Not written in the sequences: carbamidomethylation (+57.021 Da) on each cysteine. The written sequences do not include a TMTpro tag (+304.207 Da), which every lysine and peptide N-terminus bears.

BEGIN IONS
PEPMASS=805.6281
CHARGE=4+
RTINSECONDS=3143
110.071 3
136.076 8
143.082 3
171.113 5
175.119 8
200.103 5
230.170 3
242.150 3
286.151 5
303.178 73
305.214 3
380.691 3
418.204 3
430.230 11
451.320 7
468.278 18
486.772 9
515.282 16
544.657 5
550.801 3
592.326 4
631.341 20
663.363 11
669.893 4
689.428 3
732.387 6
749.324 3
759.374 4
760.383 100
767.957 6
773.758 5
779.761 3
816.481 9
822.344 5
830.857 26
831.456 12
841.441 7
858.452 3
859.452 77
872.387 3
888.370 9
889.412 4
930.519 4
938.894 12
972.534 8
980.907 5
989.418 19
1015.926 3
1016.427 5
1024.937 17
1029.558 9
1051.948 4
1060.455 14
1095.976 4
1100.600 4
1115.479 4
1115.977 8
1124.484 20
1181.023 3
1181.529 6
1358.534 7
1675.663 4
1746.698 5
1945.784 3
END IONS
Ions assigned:
175.119 y1+ +R
303.178 y2+ +Q
418.204 y3+ +D
889.412 y7+
749.324 y12++
830.857 y13++ +Y
888.370 y14++ +D
938.894 y15++ +T
989.418 y16++ +T
1024.937 y17++ +A
1060.455 y18++ +A
1095.976 y19++ +A
1124.484 y20++ +G
1181.023 y21++ +L
468.278 b1+ +Y
631.341 b2+ +Y
760.383 b3+ +E
859.452 b4+ +V
972.534 b5+ +L
1029.558 b6+ +G
1100.600 b7+ +A
286.151 y2-NH3+
872.387 y7-NH3+
822.344 y13-NH3++
980.907 y16-NH3++
1015.926 y17-H2O++
1016.427 y17-NH3++
1051.948 y18-NH3++
1115.479 y20-H2O++
1115.977 y20-NH3++
841.441 b4-H2O+
732.387 a3+
831.456 a4+
143.082 internal AA
171.113 internal LG
200.103 internal GAA
242.150 internal LGA
110.071 imm H
136.076 imm Y
305.214 intact tag
1181.529 y21++ M+1
Top hit: YYEVLGAAATTDYNNNHEGREEDQR
P(correct): 99%
Modifications: only the fixed ones
Chemical formula: C130[13C]7H204N38[15N]2O50
Theoretical neutral mass: 3218.4826 Da
Precursor error: +0.2 ppm
Explained intensity: 81%
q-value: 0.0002
Protein's organism: Homo sapiens
Neutral mass: 3218.483 Da
Order taken from the database: N14-E18, G19-E22

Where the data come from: This one is from Homo sapiens. Sample conditions: strain: HEC-50B; material: cells; time: 12 days culture; extract: phosphopeptides (Fe-NTA enrichment); mixed conditions: wild type and MAPK14 knockout, 2D monolayer and 3D spheroid; fraction: 4. The protease here was trypsin. Instrument: Orbitrap Exploris 480, HCD.